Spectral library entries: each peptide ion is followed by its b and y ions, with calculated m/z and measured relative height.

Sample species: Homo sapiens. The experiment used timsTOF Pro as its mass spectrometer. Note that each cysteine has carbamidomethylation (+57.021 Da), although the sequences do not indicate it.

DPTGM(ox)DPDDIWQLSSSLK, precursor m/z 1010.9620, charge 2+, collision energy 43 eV
371.156 49 b4
434.261 60 y4
521.293 37 y5
633.218 100 b6
634.377 72 y6
948.515 65 y8
960.325 45 b9
1073.409 53 b10

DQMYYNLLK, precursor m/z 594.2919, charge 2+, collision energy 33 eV
244.093 100 b2
487.324 44 y4
650.387 49 y5
701.260 37 b5
813.451 37 y6
944.491 31 y7
1072.550 63 y8

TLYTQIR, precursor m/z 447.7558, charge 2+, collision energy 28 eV
288.203 18 y2
416.262 24 y3
517.309 18 y4
680.373 100 y5
793.457 17 y6

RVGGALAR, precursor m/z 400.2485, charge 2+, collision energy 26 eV
430.277 56 y4
441.257 100 b5
487.299 76 y5
544.320 68 y6
554.341 52 b6
625.378 40 b7
643.389 76 y7

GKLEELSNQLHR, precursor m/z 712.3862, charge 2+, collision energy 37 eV
425.262 94 y3
428.250 46 b4
553.320 58 y4
667.363 88 y5
670.377 75 b6
754.395 100 y6
867.480 48 y7
871.452 68 b8
996.522 76 y8
1112.595 72 b10
1125.565 66 y9
1249.654 36 b11

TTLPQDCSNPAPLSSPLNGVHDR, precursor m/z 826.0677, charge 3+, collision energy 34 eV
427.205 42 y3
454.241 61 y8²⁺
526.273 55 y4
646.341 62 y12²⁺
656.325 30 b6
903.388 31 b8
907.474 100 y8
968.453 40 y18²⁺
994.506 27 y9
1017.431 29 b9
1032.482 49 y19²⁺
1081.008 96 y20²⁺
1185.521 9 b11
1194.623 45 y11
1291.675 58 y12

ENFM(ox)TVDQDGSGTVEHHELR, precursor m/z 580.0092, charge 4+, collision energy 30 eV
288.203 32 y2
417.246 23 y3
538.197 15 b4
539.275 22 y9²⁺
554.305 100 y4
582.791 18 y10²⁺
611.302 30 y11²⁺
639.244 30 b5
691.363 23 y5
732.845 20 y13²⁺
738.313 15 b6
790.358 36 y14²⁺
820.406 31 y6
853.340 40 b7
919.474 3 y7
1015.413 27 b18²⁺
1037.468 17 y18²⁺
1164.576 30 y10

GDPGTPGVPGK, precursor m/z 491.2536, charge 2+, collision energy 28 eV
301.187 50 y3
327.130 28 b4
428.178 29 b5
457.277 33 y5
554.330 100 y6
655.377 18 y7
681.320 15 b8
712.399 22 y8
809.452 32 y9

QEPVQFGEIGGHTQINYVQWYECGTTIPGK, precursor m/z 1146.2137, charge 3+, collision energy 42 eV
301.187 100 y3
582.288 34 b5
616.366 42 y6
673.388 59 y7
729.357 35 b6
811.402 50 b15²⁺
999.489 50 b18²⁺
1125.525 22 y10
1302.611 18 b22²⁺
1354.642 16 y24²⁺
1568.727 35 b27²⁺

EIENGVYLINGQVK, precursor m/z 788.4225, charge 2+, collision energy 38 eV
243.134 87 b2
545.304 71 y5
642.309 98 b6
658.388 100 y6
918.457 100 b8
1031.541 58 b9

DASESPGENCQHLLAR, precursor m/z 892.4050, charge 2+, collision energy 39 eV
359.240 64 y3
403.146 50 b4
472.324 69 y4
490.178 100 b5
609.383 91 y5
644.252 59 b7
773.295 56 b8
897.472 66 y7
1011.515 57 y8
1140.558 23 y9
1175.427 34 b11
1294.632 66 y11
1425.570 21 b13

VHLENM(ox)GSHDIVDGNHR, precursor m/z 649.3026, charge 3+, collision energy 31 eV
237.135 64 b2
350.219 89 b3
479.261 39 b4
483.242 90 y4
598.269 36 y5
603.784 100 y11²⁺
697.338 64 y6
734.323 43 y13²⁺
798.845 58 y14²⁺
810.422 60 y7
855.387 60 y15²⁺
884.393 68 b8
925.449 35 y8

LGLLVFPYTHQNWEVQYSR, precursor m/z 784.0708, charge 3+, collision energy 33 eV
284.197 71 b3
397.281 88 b4
425.214 64 y3
496.349 32 b5
553.273 100 y4
643.418 59 b6
652.341 70 y5
673.815 75 y10²⁺
692.375 55 b12²⁺
724.339 81 y11²⁺
740.471 55 b7
781.384 45 y6
805.871 41 y12²⁺
854.397 73 y13²⁺
927.932 50 y14²⁺
977.466 30 y15²⁺
1034.008 89 y16²⁺
1090.550 30 y17²⁺
1119.061 86 y18²⁺